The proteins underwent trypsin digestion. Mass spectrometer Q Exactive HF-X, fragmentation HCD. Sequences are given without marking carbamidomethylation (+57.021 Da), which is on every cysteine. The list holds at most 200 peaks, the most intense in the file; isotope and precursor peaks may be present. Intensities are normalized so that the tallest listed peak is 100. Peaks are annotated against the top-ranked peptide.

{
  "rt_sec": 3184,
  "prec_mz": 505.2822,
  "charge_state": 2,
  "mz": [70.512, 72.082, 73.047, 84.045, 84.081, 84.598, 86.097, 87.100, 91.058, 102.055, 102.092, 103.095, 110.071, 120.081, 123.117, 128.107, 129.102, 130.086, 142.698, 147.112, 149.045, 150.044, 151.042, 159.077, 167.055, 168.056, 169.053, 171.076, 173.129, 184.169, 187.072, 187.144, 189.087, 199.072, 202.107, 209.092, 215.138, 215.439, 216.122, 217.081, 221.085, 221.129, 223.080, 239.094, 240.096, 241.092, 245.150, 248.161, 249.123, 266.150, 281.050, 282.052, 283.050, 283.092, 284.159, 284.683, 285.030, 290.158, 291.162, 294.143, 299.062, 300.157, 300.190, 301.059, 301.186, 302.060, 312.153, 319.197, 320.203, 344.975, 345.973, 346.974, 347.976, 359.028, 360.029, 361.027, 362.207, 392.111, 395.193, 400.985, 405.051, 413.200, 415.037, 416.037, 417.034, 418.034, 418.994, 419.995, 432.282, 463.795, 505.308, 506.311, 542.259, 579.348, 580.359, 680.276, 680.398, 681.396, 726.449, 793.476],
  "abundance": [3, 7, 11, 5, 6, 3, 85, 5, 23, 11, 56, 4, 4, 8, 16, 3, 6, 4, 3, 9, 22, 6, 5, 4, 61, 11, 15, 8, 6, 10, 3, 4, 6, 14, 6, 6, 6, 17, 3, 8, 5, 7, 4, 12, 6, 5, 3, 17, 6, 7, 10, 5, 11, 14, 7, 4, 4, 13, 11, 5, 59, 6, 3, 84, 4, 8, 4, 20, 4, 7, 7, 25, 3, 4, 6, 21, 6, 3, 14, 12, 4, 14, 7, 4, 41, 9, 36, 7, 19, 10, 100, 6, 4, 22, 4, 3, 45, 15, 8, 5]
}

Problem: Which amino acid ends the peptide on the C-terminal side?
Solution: Lysine, K.

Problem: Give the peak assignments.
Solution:
86.097	Imm-L/I
680.398	y6
579.348	y5
319.197	y3
432.282	y4
248.161	y2
681.396	y6 M+1
199.072	b2-H2O
413.200	b4-H2O
102.055	a1
147.112	y1
120.081	Imm-F
217.081	b2
189.087	a2
362.207	internal-ITF
129.102	y1-H2O
84.081	Imm-K-NH3
84.045	Imm-E-H2O
793.476	y7
87.100	Imm-L/I M+1
130.086	y1-NH3
320.203	y3 M+1
312.153	b3-H2O
301.186	y3-H2O

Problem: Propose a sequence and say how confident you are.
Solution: ESITFLATK (99%)

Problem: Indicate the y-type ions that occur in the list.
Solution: y1, y2, y3, y4, y5, y6 and y7.